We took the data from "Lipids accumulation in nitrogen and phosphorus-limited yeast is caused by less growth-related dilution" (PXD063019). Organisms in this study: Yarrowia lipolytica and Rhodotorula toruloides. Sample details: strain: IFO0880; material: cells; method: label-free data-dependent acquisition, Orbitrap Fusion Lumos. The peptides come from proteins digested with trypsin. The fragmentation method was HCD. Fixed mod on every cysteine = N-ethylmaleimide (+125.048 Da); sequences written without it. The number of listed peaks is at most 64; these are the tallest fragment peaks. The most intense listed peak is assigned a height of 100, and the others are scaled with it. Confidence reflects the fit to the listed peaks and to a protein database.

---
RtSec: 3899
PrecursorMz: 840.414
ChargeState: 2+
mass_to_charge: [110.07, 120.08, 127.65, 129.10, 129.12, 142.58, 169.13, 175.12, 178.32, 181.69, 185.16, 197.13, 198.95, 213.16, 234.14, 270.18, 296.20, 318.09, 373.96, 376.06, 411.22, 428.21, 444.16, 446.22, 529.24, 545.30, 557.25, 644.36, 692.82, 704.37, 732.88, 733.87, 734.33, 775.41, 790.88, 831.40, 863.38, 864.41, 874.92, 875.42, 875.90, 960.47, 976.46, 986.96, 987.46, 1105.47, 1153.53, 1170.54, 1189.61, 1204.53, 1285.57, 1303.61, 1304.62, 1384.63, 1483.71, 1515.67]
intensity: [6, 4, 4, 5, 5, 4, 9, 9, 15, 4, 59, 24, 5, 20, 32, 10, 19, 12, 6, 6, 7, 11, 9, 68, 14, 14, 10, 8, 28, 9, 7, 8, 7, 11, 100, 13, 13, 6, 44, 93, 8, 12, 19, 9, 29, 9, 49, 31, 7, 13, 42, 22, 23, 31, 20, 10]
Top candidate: VPVVDGHLECMSIR (almost certain, 99%)
Chemical formula: C72H118N20O22S2
Theoretical neutral mass: 1678.8171 Da
Bonds covered: 9 of 13
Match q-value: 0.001
Precursor neutral mass: 1678.813 Da
Order taken from the database: G6-H7, C10-I13
Peak assignments: 110.07 (Imm-H) | 169.13 (a2) | 175.12 (y1) | 197.13 (b2) | 296.20 (b3) | 692.82 (y11(2+)) | 704.37 (b7) | 734.33 (y5) | 790.88 (y13(2+)) | 831.40 (prec-H2O(2+)) | 863.38 (y6) | 976.46 (y7) | 1170.54 (y9) | 1285.57 (y10) | 1384.63 (y11) | 1483.71 (y12)